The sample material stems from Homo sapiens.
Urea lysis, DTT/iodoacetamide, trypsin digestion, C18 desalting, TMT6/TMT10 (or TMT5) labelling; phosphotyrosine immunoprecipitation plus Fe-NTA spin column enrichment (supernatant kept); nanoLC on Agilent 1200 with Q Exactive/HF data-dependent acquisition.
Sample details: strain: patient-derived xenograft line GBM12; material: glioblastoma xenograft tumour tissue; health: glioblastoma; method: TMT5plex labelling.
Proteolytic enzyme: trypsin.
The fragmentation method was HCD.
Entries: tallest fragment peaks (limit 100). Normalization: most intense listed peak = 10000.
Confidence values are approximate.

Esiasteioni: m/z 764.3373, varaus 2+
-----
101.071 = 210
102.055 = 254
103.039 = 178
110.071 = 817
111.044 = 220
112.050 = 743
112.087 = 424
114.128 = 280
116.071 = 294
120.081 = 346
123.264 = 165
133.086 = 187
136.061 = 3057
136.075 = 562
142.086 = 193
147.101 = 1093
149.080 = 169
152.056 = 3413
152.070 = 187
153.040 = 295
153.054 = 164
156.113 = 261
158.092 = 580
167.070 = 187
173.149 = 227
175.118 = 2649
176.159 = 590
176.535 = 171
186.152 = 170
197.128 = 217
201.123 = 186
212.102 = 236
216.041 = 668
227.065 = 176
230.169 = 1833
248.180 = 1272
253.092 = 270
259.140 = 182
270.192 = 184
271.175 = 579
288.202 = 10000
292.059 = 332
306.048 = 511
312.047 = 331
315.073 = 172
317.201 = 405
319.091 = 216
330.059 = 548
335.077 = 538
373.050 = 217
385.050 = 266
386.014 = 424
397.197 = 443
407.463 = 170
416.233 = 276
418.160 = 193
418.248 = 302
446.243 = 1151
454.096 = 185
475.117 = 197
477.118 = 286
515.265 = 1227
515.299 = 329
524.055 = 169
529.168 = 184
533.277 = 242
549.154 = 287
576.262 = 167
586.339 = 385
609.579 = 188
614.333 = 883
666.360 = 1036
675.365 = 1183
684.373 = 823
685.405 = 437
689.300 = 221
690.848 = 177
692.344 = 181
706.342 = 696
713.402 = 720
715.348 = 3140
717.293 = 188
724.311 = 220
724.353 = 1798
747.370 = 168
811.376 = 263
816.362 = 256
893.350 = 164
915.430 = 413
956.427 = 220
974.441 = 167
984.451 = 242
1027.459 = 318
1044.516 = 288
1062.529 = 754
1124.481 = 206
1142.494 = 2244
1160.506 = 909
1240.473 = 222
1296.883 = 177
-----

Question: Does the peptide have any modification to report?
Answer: Yep: a TMT 6/10/11-plex tag on the N-terminus, phosphorylation on S3 and phosphorylation on Y6.

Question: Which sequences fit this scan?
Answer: [TMT6plex]-SES[Phospho]VVY[Phospho]ADIR (very strong, 99%)

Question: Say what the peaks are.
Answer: y1 = 175.118 | y2 = 288.202 | y5 = 717.293 | y6 = 816.362 | y7 = 915.430 | b1 = 317.201 | b2 = 446.243 | b5 = 811.376 | b8 = 1240.473 | y1-NH3 = 158.092 | y2-H2O = 270.192 | y2-NH3 = 271.175 | y8-H3PO4 = 984.451 | b3-H3PO4 = 515.265 | b4-H3PO4 = 614.333 | b5-H3PO4 = 713.402 | b6-H3PO4 = 956.427 | b7-H3PO4 = 1027.459 | b8-H3PO4 = 1142.494 | a2 = 418.248 | precursor-H3PO4^2+ = 715.348 | Y[Phospho]A internal = 315.073 | VY[Phospho]AD internal = 529.168 | imm. E = 102.055 | imm. R-NH3 = 112.087 | imm. Y = 136.075 | imm. Y(ph) = 216.041 | tag ion = 230.169

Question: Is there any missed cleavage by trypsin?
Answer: The peptide contains none.

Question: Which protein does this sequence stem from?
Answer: Myelin protein zero-like protein 1 (MPZL1, O95297), residues 258 to 267.

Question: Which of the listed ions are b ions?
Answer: b1, b2, b5 and b8.

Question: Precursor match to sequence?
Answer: Since the calculated m/z is 764.3384, the error works out to -1.4 ppm.